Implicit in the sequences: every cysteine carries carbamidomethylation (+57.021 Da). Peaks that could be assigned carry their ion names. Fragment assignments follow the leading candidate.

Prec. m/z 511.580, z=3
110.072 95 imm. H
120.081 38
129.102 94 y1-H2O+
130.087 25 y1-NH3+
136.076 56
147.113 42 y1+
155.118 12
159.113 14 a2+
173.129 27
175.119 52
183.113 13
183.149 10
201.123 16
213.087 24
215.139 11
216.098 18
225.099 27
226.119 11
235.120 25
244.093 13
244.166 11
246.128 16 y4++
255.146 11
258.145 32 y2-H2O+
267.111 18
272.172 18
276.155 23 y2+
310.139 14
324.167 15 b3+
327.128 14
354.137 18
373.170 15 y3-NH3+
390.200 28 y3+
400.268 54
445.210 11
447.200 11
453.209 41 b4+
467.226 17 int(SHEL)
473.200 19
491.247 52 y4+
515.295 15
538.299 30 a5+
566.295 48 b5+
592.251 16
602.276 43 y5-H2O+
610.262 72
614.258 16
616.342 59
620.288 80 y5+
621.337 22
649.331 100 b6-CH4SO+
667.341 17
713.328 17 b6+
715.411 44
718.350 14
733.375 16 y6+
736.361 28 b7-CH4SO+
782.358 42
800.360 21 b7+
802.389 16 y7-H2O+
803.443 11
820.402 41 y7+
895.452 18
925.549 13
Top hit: VSHELM(ox)SLETNEK
Confidence: secure, 99%
Chemical formula: C63H105N17O25S
Intensity explained: 51%
Bond coverage: 10 of 12
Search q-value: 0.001
From protein: Protein-lysine N-methyltransferase SMYD4 (LOC118271784, A0A9R0D7W6)
Position in protein: 31-43
Organism: Spodoptera frugiperda
Neutral mass: 1531.718 Da
Order not fixed by the main ion series: V1-H3

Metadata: Species in the dataset: Spodoptera frugiperda and Trichoplusia ni. Proteins were proteolysed with trypsin. Charge deconvolution was applied to those fragments whose charge was readable.